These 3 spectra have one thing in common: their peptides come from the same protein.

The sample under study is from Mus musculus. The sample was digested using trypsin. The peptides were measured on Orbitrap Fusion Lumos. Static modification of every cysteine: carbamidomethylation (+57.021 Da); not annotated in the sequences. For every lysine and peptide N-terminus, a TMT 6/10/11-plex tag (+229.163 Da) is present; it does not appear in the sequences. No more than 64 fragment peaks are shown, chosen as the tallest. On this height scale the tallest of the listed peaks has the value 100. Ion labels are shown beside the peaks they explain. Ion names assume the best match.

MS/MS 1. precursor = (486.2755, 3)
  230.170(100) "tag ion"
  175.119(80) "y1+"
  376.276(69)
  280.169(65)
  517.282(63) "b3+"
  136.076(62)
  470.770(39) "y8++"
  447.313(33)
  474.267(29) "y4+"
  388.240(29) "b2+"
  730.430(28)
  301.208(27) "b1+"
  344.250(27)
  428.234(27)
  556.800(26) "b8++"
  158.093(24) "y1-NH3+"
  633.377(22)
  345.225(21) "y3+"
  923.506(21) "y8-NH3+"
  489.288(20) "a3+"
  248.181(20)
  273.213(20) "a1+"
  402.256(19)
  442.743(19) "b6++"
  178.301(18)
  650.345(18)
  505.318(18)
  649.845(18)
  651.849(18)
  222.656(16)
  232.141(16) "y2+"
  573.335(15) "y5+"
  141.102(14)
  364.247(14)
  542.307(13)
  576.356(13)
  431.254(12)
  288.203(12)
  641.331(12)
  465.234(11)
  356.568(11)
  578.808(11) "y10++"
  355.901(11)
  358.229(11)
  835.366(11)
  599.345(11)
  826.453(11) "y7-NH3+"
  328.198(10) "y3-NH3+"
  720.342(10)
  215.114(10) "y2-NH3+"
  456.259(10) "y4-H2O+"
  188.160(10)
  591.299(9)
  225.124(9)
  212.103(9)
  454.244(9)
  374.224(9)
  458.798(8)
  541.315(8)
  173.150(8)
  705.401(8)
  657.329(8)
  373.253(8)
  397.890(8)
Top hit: ASEPNRVELGR
How sure: almost certain

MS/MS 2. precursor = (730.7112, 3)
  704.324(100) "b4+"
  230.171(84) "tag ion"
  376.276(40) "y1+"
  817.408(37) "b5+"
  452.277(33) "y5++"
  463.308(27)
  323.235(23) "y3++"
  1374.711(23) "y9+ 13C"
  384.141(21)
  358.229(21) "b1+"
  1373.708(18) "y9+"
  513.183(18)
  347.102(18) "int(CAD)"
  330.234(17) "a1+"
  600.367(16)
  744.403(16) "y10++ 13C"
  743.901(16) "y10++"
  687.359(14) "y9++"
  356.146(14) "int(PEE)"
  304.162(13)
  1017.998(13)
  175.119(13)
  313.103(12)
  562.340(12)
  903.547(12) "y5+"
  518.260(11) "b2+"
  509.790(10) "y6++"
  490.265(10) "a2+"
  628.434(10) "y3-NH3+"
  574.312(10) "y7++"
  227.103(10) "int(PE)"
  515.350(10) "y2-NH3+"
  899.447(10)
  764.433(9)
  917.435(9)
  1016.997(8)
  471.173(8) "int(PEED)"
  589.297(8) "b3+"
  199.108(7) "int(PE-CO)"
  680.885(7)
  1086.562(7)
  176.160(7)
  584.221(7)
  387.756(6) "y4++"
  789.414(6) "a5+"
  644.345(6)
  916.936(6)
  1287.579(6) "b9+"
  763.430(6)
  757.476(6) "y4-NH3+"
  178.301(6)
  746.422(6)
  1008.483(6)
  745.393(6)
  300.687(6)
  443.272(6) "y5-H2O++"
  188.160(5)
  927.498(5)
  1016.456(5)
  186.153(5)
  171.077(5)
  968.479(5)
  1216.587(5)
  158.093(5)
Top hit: QCADLPEEDEELRK
How sure: almost certain

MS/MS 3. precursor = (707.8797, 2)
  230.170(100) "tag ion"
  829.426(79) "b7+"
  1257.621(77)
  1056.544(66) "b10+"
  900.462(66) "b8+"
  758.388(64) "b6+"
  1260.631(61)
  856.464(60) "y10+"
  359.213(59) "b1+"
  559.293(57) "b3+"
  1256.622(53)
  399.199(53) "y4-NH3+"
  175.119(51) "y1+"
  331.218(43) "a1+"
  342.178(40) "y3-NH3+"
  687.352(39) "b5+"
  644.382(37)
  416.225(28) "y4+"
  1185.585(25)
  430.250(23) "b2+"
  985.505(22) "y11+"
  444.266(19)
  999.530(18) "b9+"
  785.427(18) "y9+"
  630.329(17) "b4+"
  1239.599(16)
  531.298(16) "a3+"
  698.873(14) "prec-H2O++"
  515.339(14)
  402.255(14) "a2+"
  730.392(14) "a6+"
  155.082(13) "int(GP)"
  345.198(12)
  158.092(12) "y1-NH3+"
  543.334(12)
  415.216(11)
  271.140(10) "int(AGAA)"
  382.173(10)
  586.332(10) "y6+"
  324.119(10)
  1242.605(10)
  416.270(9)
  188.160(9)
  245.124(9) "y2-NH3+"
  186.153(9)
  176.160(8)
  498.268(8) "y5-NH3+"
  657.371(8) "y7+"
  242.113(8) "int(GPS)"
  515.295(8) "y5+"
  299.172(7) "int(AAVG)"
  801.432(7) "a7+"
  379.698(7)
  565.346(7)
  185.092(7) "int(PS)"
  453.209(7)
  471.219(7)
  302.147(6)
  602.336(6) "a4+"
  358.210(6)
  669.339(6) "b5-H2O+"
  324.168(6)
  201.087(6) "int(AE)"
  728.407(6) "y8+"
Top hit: EAEAGAAAVGPSR
How sure: almost certain

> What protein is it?
Vacuolar protein sorting-associated protein 18 homolog (Vps18, Q8R307).

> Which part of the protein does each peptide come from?
ASEPNRVELGR (84-94), QCADLPEEDEELRK (740-753), EAEAGAAAVGPSR (917-929).

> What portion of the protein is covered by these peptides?
They cover 4% of the protein, 38 of its 973 residues.